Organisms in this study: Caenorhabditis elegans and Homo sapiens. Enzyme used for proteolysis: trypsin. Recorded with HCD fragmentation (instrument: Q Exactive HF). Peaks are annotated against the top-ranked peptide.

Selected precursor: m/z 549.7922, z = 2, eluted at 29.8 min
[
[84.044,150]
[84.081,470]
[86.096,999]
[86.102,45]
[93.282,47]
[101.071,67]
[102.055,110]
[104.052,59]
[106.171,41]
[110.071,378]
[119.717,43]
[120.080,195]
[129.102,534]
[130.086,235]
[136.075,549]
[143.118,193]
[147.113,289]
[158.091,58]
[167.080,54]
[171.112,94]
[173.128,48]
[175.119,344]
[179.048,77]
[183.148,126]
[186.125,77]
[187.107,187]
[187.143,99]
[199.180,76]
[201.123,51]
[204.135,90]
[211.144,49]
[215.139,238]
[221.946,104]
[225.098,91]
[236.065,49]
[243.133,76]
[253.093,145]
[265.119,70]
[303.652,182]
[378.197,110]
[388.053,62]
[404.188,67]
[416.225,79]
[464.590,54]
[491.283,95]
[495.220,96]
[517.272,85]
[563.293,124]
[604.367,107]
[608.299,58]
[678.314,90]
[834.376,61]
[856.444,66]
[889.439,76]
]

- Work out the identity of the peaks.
  y1 +K 147.113 | y2 +G 204.135 | y4 +SS 378.197 | y5 +L 491.283 | y6 +L 604.367 | y8 +DH 856.444 | b2 +IE 243.133 | b4 +DH 495.220 | b5 +L 608.299 | y1-18 129.102 | y1-17 130.086 | y2-18 186.125 | y2-17 187.107 | a2 215.139 | imm. E-18 84.044 | imm. K-17 84.081 | imm. L/I 86.096 | imm. E 102.055 | imm. H 110.071

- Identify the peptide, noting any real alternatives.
  IEDHLLSSGK
Certainty: 99%

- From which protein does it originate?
  Tumor necrosis factor receptor superfamily member 10B (TNFRSF10B, O14763, Homo sapiens), residues 418 to 427.

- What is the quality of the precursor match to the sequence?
  The expected m/z is 549.7931, making the error -1.7 ppm.

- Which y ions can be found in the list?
  y1, y2, y4, y5, y6 and y8.